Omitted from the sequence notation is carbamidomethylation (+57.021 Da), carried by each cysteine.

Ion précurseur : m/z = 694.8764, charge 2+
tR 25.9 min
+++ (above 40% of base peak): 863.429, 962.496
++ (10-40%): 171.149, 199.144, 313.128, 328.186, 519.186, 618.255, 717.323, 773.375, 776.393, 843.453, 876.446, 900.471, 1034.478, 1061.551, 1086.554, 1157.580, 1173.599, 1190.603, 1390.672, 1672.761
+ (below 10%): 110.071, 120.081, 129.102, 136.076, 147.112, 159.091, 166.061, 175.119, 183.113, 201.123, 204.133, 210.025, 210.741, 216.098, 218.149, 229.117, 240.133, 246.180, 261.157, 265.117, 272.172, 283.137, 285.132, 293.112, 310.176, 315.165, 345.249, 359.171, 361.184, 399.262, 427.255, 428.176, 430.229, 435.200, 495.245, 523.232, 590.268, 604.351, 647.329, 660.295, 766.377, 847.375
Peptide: VVEVVSGDCVVVK
Assignment confidence: 0.99
PTMs: only the fixed ones; Formula: C60H105N15O20S; Theoretical neutral mass: 1387.7381 Da; Precursor error: +0.1 ppm; Matched intensity: 52%; Protein match: Uncharacterized protein (CHLRE_11g477850v5, A0A2K3D8G2); Location: 404-416; Precursor neutral mass: 1387.738 Da; Order taken from the database: G7-D8, C9-V10
Fragment assignments: 147.112 y1, 246.180 y2, 345.249 y3, 604.351 y5, 776.393 y7, 863.429 y8, 962.496 y9, 1061.551 y10, 1190.603 y11, 199.144 b2, 328.186 b3, 427.255 b4, 129.102 y1-18, 310.176 b3-18, 171.149 a2, 399.262 a4, 201.123 VE-28 internal, 229.117 VE internal, 359.171 CVV internal

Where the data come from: Biological source: Chlamydomonas reinhardtii. Conditions of this sample: material: cells, membrane-enriched pellet; treatment: control (UV-B blocked); time: 16 h; medium: High Salt Medium. The protease used was trypsin. Run on Q Exactive HF.